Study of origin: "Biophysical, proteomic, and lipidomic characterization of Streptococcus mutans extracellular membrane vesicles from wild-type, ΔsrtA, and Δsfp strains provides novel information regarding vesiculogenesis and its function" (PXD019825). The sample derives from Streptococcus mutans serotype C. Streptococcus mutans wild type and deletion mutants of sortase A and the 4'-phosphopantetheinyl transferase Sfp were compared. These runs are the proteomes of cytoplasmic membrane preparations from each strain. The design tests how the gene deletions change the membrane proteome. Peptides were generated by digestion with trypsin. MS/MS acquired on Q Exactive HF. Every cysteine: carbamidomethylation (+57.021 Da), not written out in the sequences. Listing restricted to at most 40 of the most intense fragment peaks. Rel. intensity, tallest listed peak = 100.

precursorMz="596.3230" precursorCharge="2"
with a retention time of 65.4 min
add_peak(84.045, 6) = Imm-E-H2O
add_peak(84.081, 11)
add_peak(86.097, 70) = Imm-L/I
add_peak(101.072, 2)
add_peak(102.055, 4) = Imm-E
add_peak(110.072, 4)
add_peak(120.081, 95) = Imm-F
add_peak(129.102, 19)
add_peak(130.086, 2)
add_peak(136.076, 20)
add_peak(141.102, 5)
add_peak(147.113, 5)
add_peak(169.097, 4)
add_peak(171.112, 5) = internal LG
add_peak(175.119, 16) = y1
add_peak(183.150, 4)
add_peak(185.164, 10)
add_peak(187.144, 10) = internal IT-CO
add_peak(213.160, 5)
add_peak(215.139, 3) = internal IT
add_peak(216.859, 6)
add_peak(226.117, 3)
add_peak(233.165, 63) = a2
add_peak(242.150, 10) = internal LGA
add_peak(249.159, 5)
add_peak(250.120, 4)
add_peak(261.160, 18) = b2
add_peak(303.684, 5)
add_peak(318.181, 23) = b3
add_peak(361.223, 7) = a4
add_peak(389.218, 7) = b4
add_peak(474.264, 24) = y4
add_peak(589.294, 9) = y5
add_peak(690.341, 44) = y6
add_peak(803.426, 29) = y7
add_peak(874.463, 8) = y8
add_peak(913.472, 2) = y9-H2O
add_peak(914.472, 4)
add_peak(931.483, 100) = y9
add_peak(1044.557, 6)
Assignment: FLGAITDVAER
Estimated confidence: 99%
Could also be: none in contention
Modified residues: none
Error: +1.6 ppm
Backbone bonds with an ion: 7 of 10
Measured neutral mass: 1190.631 Da